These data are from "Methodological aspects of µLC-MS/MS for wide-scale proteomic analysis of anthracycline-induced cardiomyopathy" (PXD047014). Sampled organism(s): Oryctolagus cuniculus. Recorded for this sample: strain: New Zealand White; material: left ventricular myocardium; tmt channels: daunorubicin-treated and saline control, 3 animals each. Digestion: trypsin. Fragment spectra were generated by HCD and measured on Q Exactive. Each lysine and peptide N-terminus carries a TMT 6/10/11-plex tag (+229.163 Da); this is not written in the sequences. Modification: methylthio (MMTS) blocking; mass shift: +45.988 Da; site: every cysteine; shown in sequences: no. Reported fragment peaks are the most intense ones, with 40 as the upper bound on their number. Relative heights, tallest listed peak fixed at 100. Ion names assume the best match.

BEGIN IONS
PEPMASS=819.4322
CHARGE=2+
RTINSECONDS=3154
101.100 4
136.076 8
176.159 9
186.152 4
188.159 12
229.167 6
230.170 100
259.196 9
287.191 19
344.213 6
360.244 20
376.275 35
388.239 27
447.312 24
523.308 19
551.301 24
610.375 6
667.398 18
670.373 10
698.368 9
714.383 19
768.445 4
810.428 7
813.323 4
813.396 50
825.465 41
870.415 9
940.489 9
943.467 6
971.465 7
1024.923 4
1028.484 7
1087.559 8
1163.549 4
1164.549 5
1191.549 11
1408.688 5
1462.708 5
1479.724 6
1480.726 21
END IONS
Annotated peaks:
- intact tag, 230.170
- b5, 813.396
- y6, 825.465
- y1, 376.275
- b2, 388.239
- b3, 551.301
- y2, 447.312
- a2, 360.244
- a3, 523.308
- b1, 287.191
- y4, 667.398
- b9, 1191.549
- a4, 670.373
- y7, 940.489
- b4, 698.368
- b6, 870.415
- a1, 259.196
- Y immonium, 136.076
- y8, 1087.559
- b8, 1028.484
- b7, 971.465
- p-18^2+, 810.428
- y3, 610.375
- a7, 943.467
- a9 isotope, 1164.549
- a9, 1163.549
- y5, 768.445
Peptide call: GTYFDGTGYAK
P(correct): 0.99
Modified residues: only the fixed ones
Chemical formula: C70[13C]8H114N14[15N]2O22
Explained intensity: 82%
Backbone bonds with an ion: 10 of 10
Precursor neutral mass: 1636.850 Da
Residues the ladder does not order: none